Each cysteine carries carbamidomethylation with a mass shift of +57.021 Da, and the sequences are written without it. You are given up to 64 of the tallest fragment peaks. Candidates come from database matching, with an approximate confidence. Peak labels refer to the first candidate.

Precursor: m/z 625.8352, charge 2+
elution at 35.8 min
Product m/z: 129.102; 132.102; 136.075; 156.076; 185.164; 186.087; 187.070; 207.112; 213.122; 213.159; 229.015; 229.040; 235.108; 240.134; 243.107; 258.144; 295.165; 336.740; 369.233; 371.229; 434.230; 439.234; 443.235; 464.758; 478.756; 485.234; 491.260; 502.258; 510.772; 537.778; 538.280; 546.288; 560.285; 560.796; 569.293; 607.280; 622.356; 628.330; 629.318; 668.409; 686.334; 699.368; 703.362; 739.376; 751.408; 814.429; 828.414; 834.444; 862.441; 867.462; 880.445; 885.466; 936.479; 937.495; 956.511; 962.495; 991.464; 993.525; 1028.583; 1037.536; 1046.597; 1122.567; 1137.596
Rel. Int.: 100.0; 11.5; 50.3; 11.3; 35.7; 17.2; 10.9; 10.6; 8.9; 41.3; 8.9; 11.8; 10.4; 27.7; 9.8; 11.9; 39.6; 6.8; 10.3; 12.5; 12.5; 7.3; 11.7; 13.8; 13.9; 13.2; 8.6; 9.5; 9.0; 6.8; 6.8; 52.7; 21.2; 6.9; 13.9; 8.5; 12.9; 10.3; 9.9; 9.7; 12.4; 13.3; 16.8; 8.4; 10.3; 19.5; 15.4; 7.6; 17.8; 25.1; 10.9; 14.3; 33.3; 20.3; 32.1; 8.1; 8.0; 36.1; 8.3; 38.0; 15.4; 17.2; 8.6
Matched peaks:
- 132.102: y1
- 136.075: imm(Y)
- 240.134: b2-H2O
- 258.144: b2
- 295.165: y2
- 371.229: b3
- 434.230: b8-H2O++
- 443.235: b8++
- 478.756: b9++
- 560.285: b10++
- 622.356: y6
- 629.318: b5
- 686.334: b6
- 814.429: b7
- 867.462: b8-H2O
- 880.445: y8
- 885.466: b8
- 956.511: b9
- 993.525: y9
- 1122.567: y10
Rank 1: KELEEGKAAYL
P(correct): 0.99
Alternatives: n/a
PTMs: none | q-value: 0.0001 | Taxon: Homo sapiens | Observed mass: 1249.656 Da | Order taken from the database: none

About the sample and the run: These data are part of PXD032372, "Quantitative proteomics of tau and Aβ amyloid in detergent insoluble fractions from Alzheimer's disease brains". The specimen is from Homo sapiens. Sample details: material: frontal cortex; clinical group: Alzheimer's disease. The enzyme used for digestion was Lys-N. Instrument used: Orbitrap Eclipse. Fragmentation used: HCD.